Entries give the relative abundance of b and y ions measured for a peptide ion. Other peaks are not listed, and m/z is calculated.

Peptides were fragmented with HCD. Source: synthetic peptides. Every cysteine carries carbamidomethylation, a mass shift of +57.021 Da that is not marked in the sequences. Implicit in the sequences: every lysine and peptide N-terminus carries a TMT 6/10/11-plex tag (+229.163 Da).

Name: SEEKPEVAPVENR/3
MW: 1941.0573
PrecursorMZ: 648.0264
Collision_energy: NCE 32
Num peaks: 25
175.119 32 y1
289.162 100 y2
307.666 3 y5^2
317.202 6 b1
446.245 14 b2
466.776 63 b4^2
505.767 3 y9^2
575.287 21 b3
579.824 62 b6^2
614.326 28 y5
629.358 50 b7^2
664.877 98 b8^2
684.396 27 y10^2
685.363 22 y6
713.403 8 b9^2
748.917 24 y11^2
762.937 34 b10^2
784.431 21 y7
813.438 13 y12^2
827.459 77 b11^2
884.480 38 b12^2
913.474 3 y8
932.545 5 b4
1010.527 43 y9
1328.746 4 b8

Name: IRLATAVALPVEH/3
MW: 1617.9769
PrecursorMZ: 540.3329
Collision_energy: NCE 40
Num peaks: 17
156.077 92 y1
250.181 2 b2^2
285.119 10 y2
343.254 2 b1
384.188 2 y3
392.766 2 b5^2
428.284 14 b6^2
477.819 45 b7^2
481.241 6 y4
513.337 100 b8^2
569.879 37 b9^2
618.406 3 b10^2
784.524 1 b5
855.561 5 b6
954.630 6 b7
1025.667 20 b8
1138.751 8 b9

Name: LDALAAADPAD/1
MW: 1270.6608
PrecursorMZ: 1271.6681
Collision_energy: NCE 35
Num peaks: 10
302.135 9 y3
343.254 18 b1
417.162 2 y4
458.281 100 b2
529.318 83 b3
642.402 76 b4
713.440 73 b5
784.477 39 b6
855.514 13 b7
970.541 34 b8

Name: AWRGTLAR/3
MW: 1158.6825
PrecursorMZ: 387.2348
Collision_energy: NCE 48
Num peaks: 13
175.119 100 y1
230.648 6 y4^2
246.156 23 y2
301.207 66 b1
322.198 10 b3^2
337.209 1 y6^2
350.708 3 b4^2
359.240 15 y3
401.232 6 b5^2
430.248 1 y7^2
460.288 8 y4
487.287 13 b2
517.309 28 y5

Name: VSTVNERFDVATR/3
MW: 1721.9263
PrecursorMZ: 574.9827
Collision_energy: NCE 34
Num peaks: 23
175.119 90 y1
276.167 9 y2
329.239 23 b1
347.204 19 y3
354.687 2 y6^2
416.271 11 b2
432.738 36 y7^2
446.272 100 y4
497.259 6 y8^2
508.290 21 b7^2
517.318 43 b3
561.299 50 y5
581.825 3 b8^2
616.387 27 b4
639.338 93 b9^2
654.339 3 y11^2
688.872 20 b10^2
697.855 16 y12^2
708.367 27 y6
724.391 24 b11^2
730.430 13 b5
774.915 18 b12^2
859.472 11 b6

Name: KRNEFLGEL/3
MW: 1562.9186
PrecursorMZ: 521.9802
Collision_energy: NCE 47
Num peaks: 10
132.102 95 y1
294.218 6 b1^2
372.268 14 b2^2
429.290 20 b3^2
493.811 100 b4^2
567.345 31 b5^2
587.428 3 b1
623.887 11 b6^2
652.398 10 b7^2
986.615 2 b4

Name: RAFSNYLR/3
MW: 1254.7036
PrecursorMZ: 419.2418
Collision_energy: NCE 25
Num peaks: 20
175.119 81 y1
193.639 18 b1^2
226.137 3 y3^2
229.158 8 b2^2
283.158 1 y4^2
288.203 18 y2
302.692 4 b3^2
326.674 2 y5^2
346.208 7 b4^2
403.230 60 b5^2
451.266 29 y3
484.761 100 b6^2
541.303 57 b7^2
565.309 35 y4
652.341 30 y5
691.409 2 b4
799.410 10 y6
805.452 10 b5
870.447 8 y7
968.515 12 b6